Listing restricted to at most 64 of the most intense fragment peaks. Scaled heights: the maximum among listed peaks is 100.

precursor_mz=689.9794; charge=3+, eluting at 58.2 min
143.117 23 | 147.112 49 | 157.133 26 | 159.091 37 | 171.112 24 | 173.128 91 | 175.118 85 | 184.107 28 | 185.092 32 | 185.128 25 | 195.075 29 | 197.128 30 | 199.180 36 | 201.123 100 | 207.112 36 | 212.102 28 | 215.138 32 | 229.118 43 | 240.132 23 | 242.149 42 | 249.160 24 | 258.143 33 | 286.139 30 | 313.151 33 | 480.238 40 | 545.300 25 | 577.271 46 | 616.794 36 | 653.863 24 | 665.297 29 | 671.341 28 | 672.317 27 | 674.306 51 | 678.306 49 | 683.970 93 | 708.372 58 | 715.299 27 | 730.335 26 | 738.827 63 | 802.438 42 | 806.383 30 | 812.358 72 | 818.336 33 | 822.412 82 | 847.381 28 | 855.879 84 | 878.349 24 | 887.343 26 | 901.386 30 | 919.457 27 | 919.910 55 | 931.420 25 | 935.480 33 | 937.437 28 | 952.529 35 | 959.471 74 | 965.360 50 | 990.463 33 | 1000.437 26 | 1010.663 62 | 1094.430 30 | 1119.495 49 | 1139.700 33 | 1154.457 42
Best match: QTGASFEDLC(cam)HNYLQER
Est. probability: 99%
Close rivals: none found
Molecular formula: C87H130N26O31S
Intensity explained: 37%
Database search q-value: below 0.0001
Precursor neutral mass: 2066.916 Da
Residues the ladder does not order: Q1-T2, G3-A4, L14-E16
Marked peaks: {"175.118": "y1", "545.300": "y4", "708.372": "y5", "822.412": "y6", "959.471": "y7", "480.238": "y7(2+)", "1119.495": "y8", "616.794": "y9(2+)", "674.306": "y10(2+)", "738.827": "y11(2+)", "812.358": "y12(2+)", "855.879": "y13(2+)", "919.910": "y15(2+)", "665.297": "y10-18(2+)", "212.102": "b2-18", "818.336": "b8-18", "931.420": "b9-18", "683.970": "parent-18(3+)"}

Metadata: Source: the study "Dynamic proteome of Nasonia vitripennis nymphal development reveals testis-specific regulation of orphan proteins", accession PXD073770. Sample organism: Nasonia vitripennis. Digestion was done with trypsin. Data were collected on Q Exactive HF.